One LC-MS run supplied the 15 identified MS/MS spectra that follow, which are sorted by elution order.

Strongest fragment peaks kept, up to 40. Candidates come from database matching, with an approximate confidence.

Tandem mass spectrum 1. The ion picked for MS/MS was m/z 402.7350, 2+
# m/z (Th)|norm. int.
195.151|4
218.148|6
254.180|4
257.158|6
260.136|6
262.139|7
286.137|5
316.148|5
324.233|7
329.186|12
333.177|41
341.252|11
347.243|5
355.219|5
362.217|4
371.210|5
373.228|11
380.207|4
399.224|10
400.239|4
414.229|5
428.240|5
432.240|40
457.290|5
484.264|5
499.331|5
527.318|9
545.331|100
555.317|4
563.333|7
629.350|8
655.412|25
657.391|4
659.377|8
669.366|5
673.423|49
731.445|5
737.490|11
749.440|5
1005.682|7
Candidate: MKLVDAK 99%
Calculated monoisotopic mass: 803.4575 Da | Precursor mass error: -2.6 ppm | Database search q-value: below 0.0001
Explained peaks:
ion	m/z
y(2)	218.148
y(3)	333.177
y(4)	432.240
y(5)	545.331
y(6)	673.423
b(3)	373.228
y(3)-NH3	316.148
y(4)-H2O	414.229
y(5)-H2O	527.318
y(6)-H2O	655.412
b(3)-H2O	355.219
internal VDA	286.137
internal KLV	341.252
internal LVDA	399.224

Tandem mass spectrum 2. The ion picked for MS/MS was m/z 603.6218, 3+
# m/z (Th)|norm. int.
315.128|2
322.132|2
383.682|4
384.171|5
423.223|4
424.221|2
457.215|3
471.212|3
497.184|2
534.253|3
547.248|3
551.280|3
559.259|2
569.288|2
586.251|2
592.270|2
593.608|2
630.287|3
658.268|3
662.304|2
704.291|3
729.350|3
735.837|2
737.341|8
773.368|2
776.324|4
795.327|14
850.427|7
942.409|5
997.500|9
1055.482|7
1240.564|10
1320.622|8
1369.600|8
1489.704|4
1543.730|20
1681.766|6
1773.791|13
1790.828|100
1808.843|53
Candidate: QHSHNAHFLADQFEK 90%
Calculated monoisotopic mass: 1807.8390 Da | Precursor mass error: +2.5 ppm | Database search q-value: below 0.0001
Explained peaks:
ion	m/z
y(3)	423.223
y(4)	551.280
y(6)	737.341
y(7)	850.427
y(8)	997.500
y(13)	1543.730
y(4)-NH3	534.253
y(9)-NH3^2	559.259
b(5)-H2O	586.251
b(6)-NH3	658.268
b(7)-NH3	795.327
b(8)-NH3	942.409
b(8)-H2O^2	471.212
b(9)-NH3	1055.482
b(11)-H2O	1240.564
b(12)-NH3	1369.600
p	1808.843
internal ADQ	315.128

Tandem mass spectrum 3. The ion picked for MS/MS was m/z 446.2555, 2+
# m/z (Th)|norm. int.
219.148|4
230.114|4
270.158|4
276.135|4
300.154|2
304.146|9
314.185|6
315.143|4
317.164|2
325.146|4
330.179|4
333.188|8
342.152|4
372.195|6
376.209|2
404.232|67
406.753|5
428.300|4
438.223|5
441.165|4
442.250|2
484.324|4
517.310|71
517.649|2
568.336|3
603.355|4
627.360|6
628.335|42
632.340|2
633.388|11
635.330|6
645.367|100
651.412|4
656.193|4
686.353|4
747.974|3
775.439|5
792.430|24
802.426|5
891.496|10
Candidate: VFQLAGTR 99%
Calculated monoisotopic mass: 890.4974 Da | Precursor mass error: -1.1 ppm | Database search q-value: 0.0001
Explained peaks:
ion	m/z
y(3)	333.188
y(5)	517.310
y(6)	645.367
y(7)	792.430
y(6)-H2O	627.360
y(6)-NH3	628.335
y(6)-H2O^2	314.185
a(2)	219.148
internal AGT	230.114
internal FQ	276.135

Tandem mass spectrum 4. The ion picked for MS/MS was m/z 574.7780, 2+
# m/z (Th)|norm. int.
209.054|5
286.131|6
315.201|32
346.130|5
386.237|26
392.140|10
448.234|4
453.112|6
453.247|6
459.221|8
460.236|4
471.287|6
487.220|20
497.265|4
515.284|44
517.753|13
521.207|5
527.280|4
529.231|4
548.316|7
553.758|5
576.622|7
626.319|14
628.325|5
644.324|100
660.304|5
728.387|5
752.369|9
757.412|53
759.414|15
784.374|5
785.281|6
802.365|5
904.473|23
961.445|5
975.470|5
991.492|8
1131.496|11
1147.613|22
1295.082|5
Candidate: EDFLEEAPAK 99%
Calculated monoisotopic mass: 1147.5397 Da | Precursor mass error: +1.5 ppm | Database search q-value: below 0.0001
Explained peaks:
ion	m/z
y(3)	315.201
y(4)	386.237
y(5)	515.284
y(6)	644.324
y(7)	757.412
y(8)	904.473
b(3)	392.140
y(5)-H2O	497.265
y(6)-H2O	626.319
b(4)-H2O	487.220

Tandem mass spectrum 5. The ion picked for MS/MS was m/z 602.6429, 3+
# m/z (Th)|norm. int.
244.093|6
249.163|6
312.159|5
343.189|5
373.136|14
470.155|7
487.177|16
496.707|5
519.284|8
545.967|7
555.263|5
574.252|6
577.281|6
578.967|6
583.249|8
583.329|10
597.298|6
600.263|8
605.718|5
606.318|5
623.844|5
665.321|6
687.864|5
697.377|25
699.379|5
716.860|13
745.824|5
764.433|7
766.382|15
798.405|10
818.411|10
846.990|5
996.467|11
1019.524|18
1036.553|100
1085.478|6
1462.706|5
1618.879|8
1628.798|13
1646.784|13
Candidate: AVNEENIPEINSIAHR 90%
Calculated monoisotopic mass: 1804.9068 Da | Precursor mass error: +0.1 ppm | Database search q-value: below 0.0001
Explained peaks:
ion	m/z
y(5)	583.329
y(6)	697.377
y(9)	1036.553
y(14)^2	818.411
y(15)^3	578.967
b(9)	996.467
y(9)-NH3	1019.524
y(12)-H2O^2	687.864
internal NE	244.093
internal NEE	373.136
internal NEEN	487.177

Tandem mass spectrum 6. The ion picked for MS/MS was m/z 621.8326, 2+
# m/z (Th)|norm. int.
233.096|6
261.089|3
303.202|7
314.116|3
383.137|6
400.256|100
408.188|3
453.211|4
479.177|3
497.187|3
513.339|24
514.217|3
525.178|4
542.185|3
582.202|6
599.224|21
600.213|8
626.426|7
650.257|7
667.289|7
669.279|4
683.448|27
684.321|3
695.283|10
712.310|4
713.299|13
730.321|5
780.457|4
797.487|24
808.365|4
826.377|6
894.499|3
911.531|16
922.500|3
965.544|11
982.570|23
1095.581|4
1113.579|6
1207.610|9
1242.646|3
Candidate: EMANNGLIPGVK 99%
Calculated monoisotopic mass: 1241.6438 Da | Precursor mass error: +5.5 ppm | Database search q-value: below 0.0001
Explained peaks:
ion	m/z
y(3)	303.202
y(4)	400.256
y(5)	513.339
y(6)	626.426
y(7)	683.448
y(8)	797.487
y(9)	911.531
y(10)	982.570
b(2)	261.089
b(7)	730.321
y(8)-NH3	780.457
y(9)-NH3	894.499
y(10)-NH3	965.544
b(3)-H2O	314.116
b(6)-H2O	599.224
b(6)-NH3	600.213
b(7)-H2O	712.310
b(7)-NH3	713.299
b(8)-NH3	826.377
a(2)	233.096
p	1242.646

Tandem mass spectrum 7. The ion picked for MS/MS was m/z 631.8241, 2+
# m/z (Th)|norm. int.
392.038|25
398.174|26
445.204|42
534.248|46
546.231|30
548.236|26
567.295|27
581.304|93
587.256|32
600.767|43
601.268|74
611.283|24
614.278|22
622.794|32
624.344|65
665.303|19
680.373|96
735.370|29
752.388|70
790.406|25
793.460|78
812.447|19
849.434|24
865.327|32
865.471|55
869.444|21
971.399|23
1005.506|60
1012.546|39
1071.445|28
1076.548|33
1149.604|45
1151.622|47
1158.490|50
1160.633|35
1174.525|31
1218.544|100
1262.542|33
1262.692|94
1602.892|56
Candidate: SYFLQGTYVGK 90%
Calculated monoisotopic mass: 1261.6343 Da | Precursor mass error: -0.5 ppm | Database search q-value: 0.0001
Explained peaks:
ion	m/z
y(6)	624.344
y(7)	752.388
y(8)	865.471
y(9)	1012.546
b(3)	398.174
y(7)-NH3	735.370

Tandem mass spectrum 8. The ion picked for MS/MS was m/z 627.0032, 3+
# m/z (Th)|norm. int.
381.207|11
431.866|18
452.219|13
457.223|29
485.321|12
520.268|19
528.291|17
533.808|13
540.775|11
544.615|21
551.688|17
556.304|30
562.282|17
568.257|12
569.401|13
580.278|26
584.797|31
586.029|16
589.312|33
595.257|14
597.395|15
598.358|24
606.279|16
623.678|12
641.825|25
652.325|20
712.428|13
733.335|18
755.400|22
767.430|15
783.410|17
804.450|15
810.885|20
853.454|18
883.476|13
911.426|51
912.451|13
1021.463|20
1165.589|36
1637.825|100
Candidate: IKELLDAGKPMPEYFK 90%
Calculated monoisotopic mass: 1877.9961 Da | Precursor mass error: -4.4 ppm | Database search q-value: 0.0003
Explained peaks:
ion	m/z
y(7)	911.426
y(8)^2	520.268
y(14)	1637.825
y(15)^2	883.476
y(15)^3	589.312
b(5)	597.395
b(6)	712.428
a(5)	569.401

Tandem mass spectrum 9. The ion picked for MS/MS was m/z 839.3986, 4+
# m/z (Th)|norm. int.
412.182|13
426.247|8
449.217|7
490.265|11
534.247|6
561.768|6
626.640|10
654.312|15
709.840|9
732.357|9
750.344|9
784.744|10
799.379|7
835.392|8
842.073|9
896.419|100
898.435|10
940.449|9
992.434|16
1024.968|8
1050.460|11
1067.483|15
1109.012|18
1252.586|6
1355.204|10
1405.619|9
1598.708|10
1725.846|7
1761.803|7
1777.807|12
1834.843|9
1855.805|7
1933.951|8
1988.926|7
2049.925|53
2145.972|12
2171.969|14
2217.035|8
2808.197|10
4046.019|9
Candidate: LNYVNQNYKDYSQFVGDPAAGNPNNFYGGK 90%
Calculated monoisotopic mass: 3353.5378 Da | Precursor mass error: +8.2 ppm | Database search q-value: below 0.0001
Explained peaks:
ion	m/z
y(7)	799.379
y(8)	896.419
y(10)	1067.483
y(10)^2	534.247
b(4)	490.265
b(6)	732.357
b(10)	1252.586
b(14)	1777.807
b(17)^2	1024.968
b(18)	2145.972
b(19)	2217.035
b(19)^2	1109.012
y(10)-NH3	1050.460
y(18)-H2O	1834.843
b(8)-NH3	992.434

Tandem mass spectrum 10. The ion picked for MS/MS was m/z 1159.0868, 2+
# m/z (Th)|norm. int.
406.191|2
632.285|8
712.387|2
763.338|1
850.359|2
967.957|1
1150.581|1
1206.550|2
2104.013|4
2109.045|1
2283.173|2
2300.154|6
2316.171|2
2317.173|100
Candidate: VIGLSNQSISILNQSMPEGSDK 90%
Calculated monoisotopic mass: 2316.1631 Da | Precursor mass error: -1.8 ppm | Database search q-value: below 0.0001
Explained peaks:
ion	m/z
y(4)	406.191
y(6)	632.285
y(8)	850.359
y(18)^2	967.957
p-NH3^2	1150.581
p	2317.173

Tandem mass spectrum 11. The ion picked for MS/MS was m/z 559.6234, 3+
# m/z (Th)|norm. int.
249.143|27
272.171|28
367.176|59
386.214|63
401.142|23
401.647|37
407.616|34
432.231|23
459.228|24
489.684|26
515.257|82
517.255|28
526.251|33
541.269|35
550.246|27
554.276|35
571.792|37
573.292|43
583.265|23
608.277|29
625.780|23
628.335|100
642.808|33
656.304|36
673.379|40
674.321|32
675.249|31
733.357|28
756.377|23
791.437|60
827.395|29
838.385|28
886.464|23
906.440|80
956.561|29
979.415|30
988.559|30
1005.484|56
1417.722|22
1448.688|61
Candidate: VLPNTFVDYIENPR 99%
Calculated monoisotopic mass: 1675.8570 Da | Precursor mass error: -5.1 ppm | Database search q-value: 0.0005
Explained peaks:
ion	m/z
y(2)	272.171
y(3)	386.214
y(4)	515.257
y(5)	628.335
y(7)	906.440
y(8)	1005.484
b(8)	886.464

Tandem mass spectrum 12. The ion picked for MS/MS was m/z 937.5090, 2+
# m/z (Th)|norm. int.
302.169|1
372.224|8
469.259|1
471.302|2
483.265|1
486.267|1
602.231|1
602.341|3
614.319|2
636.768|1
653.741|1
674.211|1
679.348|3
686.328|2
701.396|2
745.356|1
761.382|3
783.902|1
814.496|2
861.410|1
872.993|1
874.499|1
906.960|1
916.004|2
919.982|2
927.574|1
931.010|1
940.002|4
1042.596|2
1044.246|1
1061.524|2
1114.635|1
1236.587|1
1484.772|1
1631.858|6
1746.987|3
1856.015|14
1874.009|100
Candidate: EIKNFEADILVMVPQK 99%
Calculated monoisotopic mass: 1873.0019 Da | Precursor mass error: +0.8 ppm | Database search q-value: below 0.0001
Explained peaks:
ion	m/z
y(3)	372.224
y(5)	602.341
y(6)	701.396
y(7)	814.496
y(8)	927.574
y(9)	1042.596
y(14)	1631.858
y(15)^2	872.993
b(6)	761.382
b(5)-H2O	614.319
b(13)-H2O	1484.772
p	1874.009

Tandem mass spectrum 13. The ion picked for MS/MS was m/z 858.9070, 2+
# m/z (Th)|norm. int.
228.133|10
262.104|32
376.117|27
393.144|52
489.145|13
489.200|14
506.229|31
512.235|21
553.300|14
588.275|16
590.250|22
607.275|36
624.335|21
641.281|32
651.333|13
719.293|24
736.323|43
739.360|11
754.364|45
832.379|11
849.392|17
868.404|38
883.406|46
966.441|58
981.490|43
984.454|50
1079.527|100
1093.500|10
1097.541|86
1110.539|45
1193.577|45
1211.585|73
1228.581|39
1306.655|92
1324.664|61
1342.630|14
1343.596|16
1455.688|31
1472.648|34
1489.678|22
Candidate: NIPVEADEIETLMNE 99%
Calculated monoisotopic mass: 1715.7924 Da | Precursor mass error: +4.1 ppm | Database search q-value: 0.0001
Explained peaks:
ion	m/z
y(2)	262.104
y(3)	393.144
y(4)	506.229
y(5)	607.275
y(6)	736.323
y(7)	849.392
y(13)	1489.678
b(2)	228.133
b(5)	553.300
b(6)	624.335
b(7)	739.360
b(8)	868.404
b(9)	981.490
b(10)	1110.539
b(11)	1211.585
b(12)	1324.664
b(13)	1455.688
y(3)-NH3	376.117
y(4)-NH3	489.200
y(5)-NH3	590.250
y(6)-NH3	719.293
y(7)-NH3	832.379
y(13)-NH3	1472.648
b(10)-NH3	1093.500
b(11)-H2O	1193.577
b(12)-H2O	1306.655
internal PVEAD	512.235
internal PVEADE	641.281

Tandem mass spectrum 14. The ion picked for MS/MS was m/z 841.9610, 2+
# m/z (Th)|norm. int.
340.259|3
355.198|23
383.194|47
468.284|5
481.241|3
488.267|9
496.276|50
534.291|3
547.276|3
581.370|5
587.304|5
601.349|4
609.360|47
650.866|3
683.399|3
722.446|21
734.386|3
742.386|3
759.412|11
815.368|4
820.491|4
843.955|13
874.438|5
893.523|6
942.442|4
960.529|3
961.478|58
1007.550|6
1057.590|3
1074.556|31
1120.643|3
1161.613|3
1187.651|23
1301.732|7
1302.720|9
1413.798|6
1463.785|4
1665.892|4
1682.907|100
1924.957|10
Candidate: [Gln->pyro-Glu]-QSAILLLSDGTIFHGK 99%
Calculated monoisotopic mass: 1681.9039 Da | Precursor mass error: +2.1 ppm | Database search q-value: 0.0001
Explained peaks:
ion	m/z
y(4)	488.267
y(5)	601.349
y(7)	759.412
y(8)	874.438
y(9)	961.478
y(9)^2	481.241
y(10)	1074.556
y(11)	1187.651
y(12)^2	650.866
y(13)	1413.798
b(4)	383.194
b(5)	496.276
b(6)	609.360
b(7)	722.446
y(7)-NH3	742.386
a(4)	355.198
a(5)	468.284
a(6)	581.370
p	1682.907
internal ILL	340.259

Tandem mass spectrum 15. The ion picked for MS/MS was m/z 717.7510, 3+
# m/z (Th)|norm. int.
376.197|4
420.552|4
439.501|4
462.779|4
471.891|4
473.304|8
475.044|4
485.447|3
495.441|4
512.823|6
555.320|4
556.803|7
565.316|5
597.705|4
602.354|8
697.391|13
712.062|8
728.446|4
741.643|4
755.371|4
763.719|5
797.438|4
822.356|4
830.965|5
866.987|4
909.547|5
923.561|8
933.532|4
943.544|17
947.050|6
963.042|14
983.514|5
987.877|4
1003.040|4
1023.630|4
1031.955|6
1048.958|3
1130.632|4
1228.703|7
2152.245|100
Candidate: IIDKKEPVVWDILENVIK 90%
Calculated monoisotopic mass: 2150.2351 Da | Precursor mass error: -1.8 ppm | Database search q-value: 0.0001
Explained peaks:
ion	m/z
y(4)	473.304
y(5)	602.354
y(8)	943.544
y(9)^2	565.316
y(10)	1228.703
y(16)^2	963.042
b(8)	923.561
y(9)-NH3^2	556.803
b(14)-H2O^2	830.965

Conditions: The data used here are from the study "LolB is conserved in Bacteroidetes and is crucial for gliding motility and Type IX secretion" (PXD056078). The biological source of the sample is Flavobacterium johnsoniae. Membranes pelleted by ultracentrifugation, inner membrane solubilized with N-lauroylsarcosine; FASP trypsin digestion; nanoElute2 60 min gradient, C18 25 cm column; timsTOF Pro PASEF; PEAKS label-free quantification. Proteins were digested with trypsin. Which instrument? timsTOF Pro.